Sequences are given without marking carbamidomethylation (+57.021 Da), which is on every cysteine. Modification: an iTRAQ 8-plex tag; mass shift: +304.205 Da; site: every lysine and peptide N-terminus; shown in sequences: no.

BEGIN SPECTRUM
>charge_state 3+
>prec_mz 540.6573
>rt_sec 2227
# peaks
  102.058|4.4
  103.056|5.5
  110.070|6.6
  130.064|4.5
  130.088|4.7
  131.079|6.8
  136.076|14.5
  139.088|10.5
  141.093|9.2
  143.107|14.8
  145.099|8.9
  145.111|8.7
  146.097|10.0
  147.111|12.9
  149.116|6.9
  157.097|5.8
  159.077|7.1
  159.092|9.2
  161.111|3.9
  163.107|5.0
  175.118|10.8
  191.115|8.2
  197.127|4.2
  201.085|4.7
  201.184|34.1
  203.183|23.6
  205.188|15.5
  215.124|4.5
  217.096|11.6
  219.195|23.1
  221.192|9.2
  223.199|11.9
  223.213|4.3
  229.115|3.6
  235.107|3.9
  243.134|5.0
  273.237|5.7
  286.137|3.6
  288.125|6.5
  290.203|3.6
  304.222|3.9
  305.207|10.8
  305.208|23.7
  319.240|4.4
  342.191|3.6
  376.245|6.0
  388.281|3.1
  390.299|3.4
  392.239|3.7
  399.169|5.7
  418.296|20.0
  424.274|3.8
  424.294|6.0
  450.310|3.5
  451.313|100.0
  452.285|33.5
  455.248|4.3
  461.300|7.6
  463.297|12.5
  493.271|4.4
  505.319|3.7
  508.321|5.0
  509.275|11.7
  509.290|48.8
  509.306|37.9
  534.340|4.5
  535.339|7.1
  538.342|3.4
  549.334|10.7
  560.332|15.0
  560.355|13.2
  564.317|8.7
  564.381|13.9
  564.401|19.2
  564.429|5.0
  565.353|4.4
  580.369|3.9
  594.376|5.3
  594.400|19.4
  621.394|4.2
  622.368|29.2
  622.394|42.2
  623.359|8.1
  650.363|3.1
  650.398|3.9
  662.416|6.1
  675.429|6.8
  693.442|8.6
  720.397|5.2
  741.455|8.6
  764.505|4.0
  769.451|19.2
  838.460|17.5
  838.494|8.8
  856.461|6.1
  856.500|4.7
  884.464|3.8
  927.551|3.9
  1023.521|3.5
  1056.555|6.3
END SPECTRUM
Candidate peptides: {"FGLFSAEIK": 0.99}
PTMs: only the fixed ones
Monoisotopic mass: 1618.9544 Da
Error: -2.7 ppm
Cleavages seen: 8 of 8
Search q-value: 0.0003
Organism: Felis catus
Order not fixed by the main ion series: none
Explained peaks: y1 +K 451.313, y2 +I 564.401, y3 +E 693.442, b1 +F 452.285, b2 +G 509.306, b3 +L 622.394, b4 +F 769.451, b5 +S 856.500, b7 +AE 1056.555, y3-H2O 675.429, b5-H2O 838.460, a1 424.294, a3 594.400, a4 741.455

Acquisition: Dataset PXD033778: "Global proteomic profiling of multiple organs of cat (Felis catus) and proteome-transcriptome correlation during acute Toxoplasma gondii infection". Taxonomy: Felis catus. Conditions of this sample: time: 7 days post-infection. Proteins were digested with trypsin. Instrument used: TripleTOF 5600.